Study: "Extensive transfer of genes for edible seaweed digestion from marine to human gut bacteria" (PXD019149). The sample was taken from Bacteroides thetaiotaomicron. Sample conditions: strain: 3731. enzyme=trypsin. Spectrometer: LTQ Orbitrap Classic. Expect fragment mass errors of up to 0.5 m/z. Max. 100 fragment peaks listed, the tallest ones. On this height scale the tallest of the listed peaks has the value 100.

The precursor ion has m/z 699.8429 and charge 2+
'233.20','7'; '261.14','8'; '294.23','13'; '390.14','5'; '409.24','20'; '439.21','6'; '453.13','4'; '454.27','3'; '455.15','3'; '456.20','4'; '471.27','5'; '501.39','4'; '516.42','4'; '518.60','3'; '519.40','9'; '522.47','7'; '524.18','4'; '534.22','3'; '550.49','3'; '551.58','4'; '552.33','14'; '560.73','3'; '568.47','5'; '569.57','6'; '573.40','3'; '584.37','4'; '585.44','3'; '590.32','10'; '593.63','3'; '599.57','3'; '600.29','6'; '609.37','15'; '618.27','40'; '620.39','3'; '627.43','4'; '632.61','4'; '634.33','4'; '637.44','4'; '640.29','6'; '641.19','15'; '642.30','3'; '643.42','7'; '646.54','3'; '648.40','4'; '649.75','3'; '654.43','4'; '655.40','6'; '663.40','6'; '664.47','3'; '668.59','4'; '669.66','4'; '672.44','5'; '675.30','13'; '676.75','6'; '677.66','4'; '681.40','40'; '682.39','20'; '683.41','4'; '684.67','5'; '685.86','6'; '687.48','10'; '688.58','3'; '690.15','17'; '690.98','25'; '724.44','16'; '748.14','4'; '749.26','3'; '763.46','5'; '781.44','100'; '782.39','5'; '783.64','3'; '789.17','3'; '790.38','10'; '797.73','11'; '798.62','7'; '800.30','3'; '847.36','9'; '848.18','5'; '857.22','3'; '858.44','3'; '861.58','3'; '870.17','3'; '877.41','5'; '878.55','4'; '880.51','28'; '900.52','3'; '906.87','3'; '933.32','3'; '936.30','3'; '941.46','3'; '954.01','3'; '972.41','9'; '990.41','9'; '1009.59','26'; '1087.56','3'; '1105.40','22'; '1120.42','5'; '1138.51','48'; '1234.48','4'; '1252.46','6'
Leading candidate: LFEEVGDSIDFK 0.99
Modified residues: none
Calculated monoisotopic mass: 1397.6715 Da
Precursor error: -0.2 ppm
Cleavages seen: 10 of 11
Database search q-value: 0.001
Precursor neutral mass: 1397.671 Da
Stretches of unproven order: L1-F2
Peak labels: a2 = 233.20; b2 = 261.14; y2 = 294.23; b3 = 390.14; y3 = 409.24; b4-H2O = 501.39; b4 = 519.40; y4 = 522.47; a5 = 590.32; b5-H2O = 600.29; y5 = 609.37; b5 = 618.27; b6 = 675.30; p-H2O++ = 690.98; y6 = 724.44; y7-H2O = 763.46; y7 = 781.44; y7 isotope = 782.39; b7 = 790.38; b8 = 877.41; b8 isotope = 878.55; y8 = 880.51; b9-H2O = 972.41; b9 = 990.41; y9 = 1009.59; b10-H2O = 1087.56; b10 = 1105.40; y10 = 1138.51; b11 = 1252.46